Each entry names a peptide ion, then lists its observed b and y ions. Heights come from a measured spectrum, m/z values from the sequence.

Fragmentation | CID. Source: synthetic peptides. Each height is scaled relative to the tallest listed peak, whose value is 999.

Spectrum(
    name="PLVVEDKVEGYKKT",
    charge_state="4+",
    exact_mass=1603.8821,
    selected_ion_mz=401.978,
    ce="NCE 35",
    x=[356.529, 465.589, 648.346, 503.284, 298.674, 598.812, 495.949, 538.324, 211.144, 318.187, 539.319, 310.213, 432.566, 533.793, 412.729, 409.281, 199.452, 391.226, 476.777, 505.282, 376.255, 596.340, 653.350, 697.880, 248.160, 363.195, 440.761, 120.066, 679.372],
    height=[999, 450, 250, 210, 200, 180, 170, 130, 110, 100, 100, 90, 90, 80, 70, 50, 40, 40, 40, 40, 30, 30, 30, 30, 20, 20, 20, 10, 10],
    ion=["y9^3+", "y12^3+", "y11^2+", "y13^3+", "y5^2+", "y10^2+", "b13^3+", "b5", "b2", "y8^3+", "y4", "b3", "y11^3+", "b10^2+", "y7^2+", "b4", "y5^3+", "b7^2+", "y8^2+", "b9^2+", "y3", "y5", "b6", "y12^2+", "y2", "y6^2+", "b8^2+", "y1", "b12^2+"]
)

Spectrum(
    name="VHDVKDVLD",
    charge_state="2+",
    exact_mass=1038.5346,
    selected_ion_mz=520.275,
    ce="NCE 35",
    x=[453.756, 803.415, 470.740, 237.135, 793.420, 688.388, 352.162, 247.129, 451.230, 397.214, 694.352, 589.319, 906.504, 579.325, 461.224, 346.197, 347.680],
    height=[999, 999, 939, 599, 210, 160, 150, 120, 120, 100, 100, 80, 80, 50, 40, 20, 20],
    ion=["b8^2+", "y7", "y8^2+", "b2", "b7", "y6", "b3", "y2", "b4", "b7^2+", "b6", "y5", "b8", "b5", "y4", "y3", "b6^2+"]
)

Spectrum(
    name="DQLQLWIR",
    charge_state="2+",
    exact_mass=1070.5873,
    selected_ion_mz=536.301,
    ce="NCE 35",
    x=[828.509, 715.425, 474.282, 587.366, 244.093, 288.203, 598.320, 897.483, 357.177, 784.399, 485.235, 175.119, 478.787, 358.216, 414.758],
    height=[999, 829, 679, 659, 639, 450, 440, 370, 360, 310, 280, 200, 60, 50, 40],
    ion=["y6", "y5", "y3", "y4", "b2", "y2", "b5", "b7", "b3", "b6", "b4", "y1", "y7^2+", "y5^2+", "y6^2+"]
)

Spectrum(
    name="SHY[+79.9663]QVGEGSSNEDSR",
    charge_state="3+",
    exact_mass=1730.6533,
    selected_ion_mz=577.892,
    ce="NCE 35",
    x=[568.744, 469.674, 707.295, 695.255, 441.163, 620.263, 881.319, 519.210, 556.706, 513.190, 678.249, 262.151, 377.178, 426.178, 851.349, 506.221, 490.699, 735.762, 794.328, 752.276, 613.727, 938.340, 354.151, 397.667, 596.186, 779.278, 225.098, 310.635, 1025.372, 175.119, 980.392, 1037.413, 348.131, 468.128, 754.288, 298.597, 1112.404],
    height=[999, 939, 849, 829, 819, 819, 739, 729, 659, 629, 609, 599, 559, 559, 549, 500, 380, 380, 360, 350, 300, 250, 220, 210, 200, 130, 70, 60, 60, 50, 50, 50, 40, 40, 40, 20, 10],
    ion=["y11^2+", "b8^2+", "y6", "b5", "b7^2+", "y5", "b7", "y10^2+", "b10^2+", "b9^2+", "b12^2+", "y2", "y3", "y8^2+", "y8", "y4", "y9^2+", "b13^2+", "y7", "b6", "b11^2+", "b8", "y6^2+", "y7^2+", "b4", "b14^2+", "b2", "y5^2+", "b9", "y1", "y9", "y10", "b5^2+", "b3", "y13^2+", "b4^2+", "b10"]
)

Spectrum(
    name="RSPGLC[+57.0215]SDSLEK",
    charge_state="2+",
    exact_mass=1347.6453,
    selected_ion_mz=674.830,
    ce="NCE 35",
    x=[873.388, 1202.547, 476.271, 1073.504, 960.420, 511.299, 1105.519, 276.155, 838.361, 1192.551, 480.714, 244.140, 601.777, 758.361, 389.239, 553.263, 398.215, 537.256, 591.298, 596.779, 1008.467, 341.193, 437.198, 951.445],
    height=[999, 649, 619, 440, 250, 170, 130, 100, 100, 80, 70, 60, 60, 60, 50, 50, 40, 40, 40, 30, 20, 10, 10, 10],
    ion=["b8", "b11", "y4", "b10", "b9", "b5", "y10", "y2", "y7", "y11", "b9^2+", "b2", "b11^2+", "b7", "y3", "y10^2+", "b4", "b10^2+", "y5", "y11^2+", "y9", "b3", "b8^2+", "y8"]
)

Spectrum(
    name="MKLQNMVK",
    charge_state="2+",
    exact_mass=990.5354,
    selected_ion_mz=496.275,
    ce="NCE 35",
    x=[732.407, 430.755, 619.323, 260.143, 845.437, 373.227, 860.502, 491.265, 746.369, 246.181, 147.113, 377.222],
    height=[999, 240, 200, 160, 160, 100, 80, 40, 40, 30, 20, 20],
    ion=["y6", "y7^2+", "y5", "b2", "b7", "b3", "y7", "y4", "b6", "y2", "y1", "y3"]
)

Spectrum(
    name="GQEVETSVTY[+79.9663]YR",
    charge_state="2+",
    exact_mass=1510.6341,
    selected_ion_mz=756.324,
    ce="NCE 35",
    x=[682.260, 969.408, 1098.450, 868.360, 581.212, 781.328, 338.182, 1197.519, 830.389, 644.289, 414.198, 315.130, 543.241, 1174.466, 663.784, 931.437, 731.321, 1326.561, 1337.530, 599.263, 549.729, 485.208],
    height=[999, 769, 739, 639, 500, 400, 390, 320, 230, 210, 200, 180, 180, 170, 160, 150, 140, 120, 70, 30, 20, 10],
    ion=["y4", "y7", "y8", "y6", "y3", "y5", "y2", "y9", "b8", "b6", "b4", "b3", "b5", "b10", "y10^2+", "b9", "b7", "y10", "b11", "y9^2+", "y8^2+", "y7^2+"]
)

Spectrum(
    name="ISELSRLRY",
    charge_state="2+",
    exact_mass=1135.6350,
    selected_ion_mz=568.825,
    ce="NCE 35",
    x=[478.288, 404.245, 512.283, 330.166, 451.266, 468.767, 686.383, 799.467],
    height=[999, 533, 200, 133, 133, 133, 133, 133],
    ion=["b8^2+", "y6^2+", "y8^2+", "b3", "y3", "y7^2+", "b6", "b7"]
)

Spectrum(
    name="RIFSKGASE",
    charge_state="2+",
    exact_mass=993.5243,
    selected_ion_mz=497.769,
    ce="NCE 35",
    x=[632.388, 760.446, 417.261, 235.092, 424.243, 689.409, 345.208, 504.293, 380.727, 491.246, 725.346, 578.278, 838.430, 270.192, 363.151, 847.478, 419.719, 148.060, 316.698, 252.650, 306.130],
    height=[999, 733, 506, 480, 426, 280, 266, 226, 213, 213, 160, 146, 120, 107, 107, 107, 80, 67, 53, 40, 40],
    ion=["b5", "b7", "b3", "y2", "b8^2+", "b6", "b6^2+", "b4", "b7^2+", "y5", "y7", "y6", "y8", "b2", "y4", "b8", "y8^2+", "y1", "b5^2+", "b4^2+", "y3"]
)

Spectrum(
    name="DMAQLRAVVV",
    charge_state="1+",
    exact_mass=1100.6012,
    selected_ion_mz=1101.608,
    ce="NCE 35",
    x=[986.582, 984.530, 715.356, 885.461, 786.393, 855.541, 559.254, 656.445],
    height=[999, 160, 80, 50, 30, 30, 20, 20],
    ion=["y9", "b9", "b6", "b8", "b7", "y8", "b5", "y6"]
)

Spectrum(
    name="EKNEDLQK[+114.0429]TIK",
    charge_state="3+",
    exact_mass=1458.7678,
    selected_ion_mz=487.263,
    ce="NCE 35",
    x=[422.766, 603.382, 361.245, 616.257, 731.441, 366.224, 260.197, 601.822, 657.338, 302.195, 147.113, 429.204, 600.796, 665.870, 550.273, 729.341, 544.801, 365.174, 372.188, 857.400, 258.145, 308.632, 501.230, 844.525],
    height=[999, 749, 270, 270, 260, 190, 100, 100, 100, 90, 80, 80, 80, 70, 60, 60, 40, 30, 30, 30, 20, 20, 10, 10],
    ion=["y6^2+", "y4", "y3", "b5", "y5", "y5^2+", "y2", "y9^2+", "b10^2+", "y4^2+", "y1", "b7^2+", "b9^2+", "y10^2+", "b8^2+", "b6", "y8^2+", "b6^2+", "b3", "b7", "b2", "b5^2+", "b4", "y6"]
)